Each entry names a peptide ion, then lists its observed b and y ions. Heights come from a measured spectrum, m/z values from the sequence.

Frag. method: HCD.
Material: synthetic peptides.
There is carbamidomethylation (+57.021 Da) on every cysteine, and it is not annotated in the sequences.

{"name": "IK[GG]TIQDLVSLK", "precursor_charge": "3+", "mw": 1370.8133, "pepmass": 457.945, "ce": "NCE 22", "msms": {"147.113": [5, "y1"], "223.652": [2, "y4^2"], "260.197": [4, "y2"], "280.194": [7, "y5^2"], "285.684": [4, "b4^2"], "337.708": [4, "y6^2"], "347.229": [36, "y3"], "349.713": [25, "b5^2"], "356.229": [8, "b2"], "401.737": [13, "y7^2"], "407.227": [23, "b6^2"], "446.297": [79, "y4"], "457.277": [18, "b3"], "458.279": [10, "y8^2"], "463.769": [7, "b7^2"], "508.803": [2, "y9^2"], "559.381": [27, "y5"], "570.361": [43, "b4"], "629.872": [6, "y10^2"], "674.408": [100, "y6"], "698.420": [6, "b5"], "802.467": [19, "y7"], "813.446": [40, "b6"], "926.531": [6, "b7"]}}

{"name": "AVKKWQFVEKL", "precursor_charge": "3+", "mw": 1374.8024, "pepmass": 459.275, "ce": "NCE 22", "msms": {"132.102": [16, "y1"], "171.113": [15, "b2"], "260.197": [5, "y2"], "371.224": [2, "b6^2"], "389.239": [4, "y3"], "427.303": [1, "b4"], "444.758": [2, "b7^2"], "475.261": [1, "y7^2"], "488.308": [7, "y4"], "494.292": [3, "b8^2"], "539.308": [9, "y8^2"], "558.814": [11, "b9^2"], "603.356": [100, "y9^2"], "622.861": [28, "b10^2"], "635.376": [9, "y5"], "652.890": [7, "y10^2"], "741.441": [1, "b6"], "949.514": [1, "y7"], "987.577": [2, "b8"], "1116.620": [3, "b9"]}}

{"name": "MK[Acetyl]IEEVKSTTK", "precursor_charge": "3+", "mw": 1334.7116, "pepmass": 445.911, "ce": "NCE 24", "msms": {"147.113": [10, "y1"], "248.160": [2, "y2"], "282.671": [5, "y5^2"], "302.153": [33, "b2"], "332.205": [37, "y6^2"], "349.208": [2, "y3"], "396.727": [6, "y7^2"], "415.237": [9, "b3"], "436.240": [20, "y4"], "461.248": [14, "y8^2"], "517.790": [100, "y9^2"], "544.280": [6, "b4"], "544.786": [1, "b9^2"], "564.335": [12, "y5"], "595.310": [1, "b10^2"], "602.843": [81, "y10^2"], "663.404": [4, "y6"], "673.323": [10, "b5"], "772.391": [3, "b6"], "792.446": [7, "y7"], "921.489": [9, "y8"]}}